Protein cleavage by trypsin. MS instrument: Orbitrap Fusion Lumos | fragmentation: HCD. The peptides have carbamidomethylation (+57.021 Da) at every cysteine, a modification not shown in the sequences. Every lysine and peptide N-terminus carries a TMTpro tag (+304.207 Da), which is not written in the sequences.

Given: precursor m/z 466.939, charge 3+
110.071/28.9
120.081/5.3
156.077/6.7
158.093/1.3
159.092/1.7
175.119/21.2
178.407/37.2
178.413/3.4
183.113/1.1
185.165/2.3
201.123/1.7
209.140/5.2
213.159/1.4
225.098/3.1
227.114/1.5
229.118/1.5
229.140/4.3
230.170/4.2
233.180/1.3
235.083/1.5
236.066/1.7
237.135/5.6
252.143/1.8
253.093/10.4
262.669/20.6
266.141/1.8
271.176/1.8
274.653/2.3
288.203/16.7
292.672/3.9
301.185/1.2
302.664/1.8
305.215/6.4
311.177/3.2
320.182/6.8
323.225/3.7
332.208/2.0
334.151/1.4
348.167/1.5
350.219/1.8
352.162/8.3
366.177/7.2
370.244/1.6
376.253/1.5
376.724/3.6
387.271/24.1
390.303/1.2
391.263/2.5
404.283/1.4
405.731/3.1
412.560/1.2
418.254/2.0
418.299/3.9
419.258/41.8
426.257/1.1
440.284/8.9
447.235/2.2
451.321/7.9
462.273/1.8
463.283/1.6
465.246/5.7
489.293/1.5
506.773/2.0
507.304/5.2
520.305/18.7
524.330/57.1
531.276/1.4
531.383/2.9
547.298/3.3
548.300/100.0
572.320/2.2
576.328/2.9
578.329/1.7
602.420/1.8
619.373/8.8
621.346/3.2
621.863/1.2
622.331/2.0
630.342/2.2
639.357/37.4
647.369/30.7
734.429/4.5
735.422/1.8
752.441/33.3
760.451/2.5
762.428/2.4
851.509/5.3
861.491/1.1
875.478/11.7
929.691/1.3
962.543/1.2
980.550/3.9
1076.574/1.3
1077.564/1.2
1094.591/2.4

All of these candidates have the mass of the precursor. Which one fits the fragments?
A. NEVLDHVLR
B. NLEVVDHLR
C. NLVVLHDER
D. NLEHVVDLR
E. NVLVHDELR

Result: A, NEVLDHVLR.

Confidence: 99%
Identified fragments: 110.071 is Imm-H; 158.093 is y1-NH3; 175.119 is y1; 185.165 is internal VL-CO; 201.123 is internal EV-CO; 209.140 is internal HV-CO; 213.159 is internal VL; 225.098 is internal DH-CO; 229.118 is internal EV; 237.135 is internal HV; 253.093 is internal DH; 262.669 is y4++; 271.176 is y2-NH3; 288.203 is y2; 305.215 is intact tag; 311.177 is y5-H2O++; 320.182 is y5++; 350.219 is internal HVL; 352.162 is internal DHV; 366.177 is internal LDH; 370.244 is y3-NH3; 376.724 is y6++; 387.271 is y3; 391.263 is a1; 419.258 is b1; 426.257 is y7++; 465.246 is internal VLDH; 506.773 is b6++; 507.304 is y4-NH3; 520.305 is a2; 524.330 is y4; 531.276 is b2-NH3; 547.298 is b7-H2O++; 548.300 is b2; 619.373 is a3; 621.346 is y5-H2O; 622.331 is y5-NH3; 630.342 is b3-NH3; 639.357 is y5; 647.369 is b3; 734.429 is y6-H2O; 735.422 is y6-NH3; 752.441 is y6; 760.451 is b4; 851.509 is y7; 875.478 is b5; 962.543 is y8-H2O; 980.550 is y8